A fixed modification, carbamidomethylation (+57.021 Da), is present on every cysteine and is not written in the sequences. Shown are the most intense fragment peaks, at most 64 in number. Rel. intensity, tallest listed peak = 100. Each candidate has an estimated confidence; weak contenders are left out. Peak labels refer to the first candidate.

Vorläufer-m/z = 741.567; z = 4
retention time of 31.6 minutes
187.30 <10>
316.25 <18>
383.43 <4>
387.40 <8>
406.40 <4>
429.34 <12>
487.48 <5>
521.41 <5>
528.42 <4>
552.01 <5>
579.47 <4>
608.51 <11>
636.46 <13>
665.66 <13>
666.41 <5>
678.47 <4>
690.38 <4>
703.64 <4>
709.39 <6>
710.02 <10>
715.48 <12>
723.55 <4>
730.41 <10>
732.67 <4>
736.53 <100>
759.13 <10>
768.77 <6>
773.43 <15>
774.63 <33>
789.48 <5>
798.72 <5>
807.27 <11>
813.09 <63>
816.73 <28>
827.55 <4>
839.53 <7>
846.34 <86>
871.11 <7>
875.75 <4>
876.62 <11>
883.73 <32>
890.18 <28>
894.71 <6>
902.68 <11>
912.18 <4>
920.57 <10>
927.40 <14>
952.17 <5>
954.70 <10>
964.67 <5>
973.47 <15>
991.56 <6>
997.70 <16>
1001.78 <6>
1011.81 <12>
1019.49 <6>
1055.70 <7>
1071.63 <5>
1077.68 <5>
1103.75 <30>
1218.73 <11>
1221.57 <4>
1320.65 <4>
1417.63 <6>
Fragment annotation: b2 = 187.30, b3 = 316.25, y6 2+ = 387.40, y3 = 406.40, b4 = 429.34, y8 2+ = 487.48, y4 = 521.41, b5 = 528.42, y9 2+ = 552.01, y10 2+ = 608.51, y5 = 636.46, y17 3+ = 665.66, y12 2+ = 709.39, b13-H2O 2+ = 715.48, a7 or y19-H2O 3+ = 730.41, y13 2+ = 759.13, y6 = 773.43, y21 3+ = 813.09, y14 2+ = 816.73, y23 3+ = 883.73, y15 2+ = 890.18, y8 = 973.47, y17 2+ = 997.70, y19 2+ = 1103.75, y21 2+ = 1218.73, y12 = 1417.63
Proposed peptide: ADELVDDPDSKFDVSDLEEAHDDACR - confident
Theoretical neutral mass: 2962.2411 Da; Explained intensity: 47%; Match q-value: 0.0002; Precursor neutral mass: 2962.239 Da; Stretches of unproven order: A1-D2, P8-D9, S10-K11, S15-D16, E19-A20, A24-R26

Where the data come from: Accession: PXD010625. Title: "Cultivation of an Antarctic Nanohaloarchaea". Digested with trypsin. The instrument used was Orbitrap Fusion Lumos. Fragment tolerance: 0.5 m/z.